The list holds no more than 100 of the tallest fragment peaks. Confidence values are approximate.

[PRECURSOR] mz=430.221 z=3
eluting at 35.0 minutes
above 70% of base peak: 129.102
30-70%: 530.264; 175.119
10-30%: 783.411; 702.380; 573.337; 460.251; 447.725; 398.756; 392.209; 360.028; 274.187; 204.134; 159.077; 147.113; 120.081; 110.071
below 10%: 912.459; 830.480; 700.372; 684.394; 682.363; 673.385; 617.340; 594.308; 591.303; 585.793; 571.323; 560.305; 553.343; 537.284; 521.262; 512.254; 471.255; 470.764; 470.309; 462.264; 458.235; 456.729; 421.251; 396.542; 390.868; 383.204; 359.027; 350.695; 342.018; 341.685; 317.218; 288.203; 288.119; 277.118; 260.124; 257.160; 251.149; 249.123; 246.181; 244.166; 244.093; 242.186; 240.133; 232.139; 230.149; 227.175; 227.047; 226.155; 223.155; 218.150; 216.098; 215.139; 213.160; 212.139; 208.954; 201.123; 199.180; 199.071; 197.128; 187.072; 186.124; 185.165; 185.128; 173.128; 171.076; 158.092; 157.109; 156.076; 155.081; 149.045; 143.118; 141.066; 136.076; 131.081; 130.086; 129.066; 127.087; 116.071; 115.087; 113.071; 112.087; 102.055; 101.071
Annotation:
ion	m/z
y1 +R	175.12
y2 +V	274.19
y4 +GE	460.25
y5 +L	573.34
y6 +E	702.38
y7 +K	830.48
y9++ +DQ	537.28
y10++ +N	594.31
y10+++	396.54
b2 +TN	216.10
y1-H2O	157.11
y1-NH3	158.09
y2-NH3	257.16
y8-H2O++	470.76
y8-NH3++	471.26
y10-NH3++	585.79
b2-NH3	199.07
imm Q	101.07
imm E	102.06
imm R-NH3	112.09
Putative peptide: TNDQKELGEVR, near certain
Modifications: none; Elemental formula: C52H89N17O21; Calculated monoisotopic mass: 1287.6419 Da; Intensity explained: 22%; Bonds covered: 8 of 10; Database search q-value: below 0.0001; From protein: Alpha-1,3-mannosyl-glycoprotein 2-beta-N-acetylglucosaminyltransferase (Mgat1, P27808); Location: 377-387; Protein's organism: Mus musculus; Residues whose order the peaks leave open: D3-Q4, G8-E9

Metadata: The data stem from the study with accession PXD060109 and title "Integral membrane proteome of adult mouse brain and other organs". The sample originates from Mus musculus. Sample conditions: genotype: wild type; material: bladder; extract: integral membrane fraction (carbonate-extracted); time: adult. Protease for the digest: trypsin.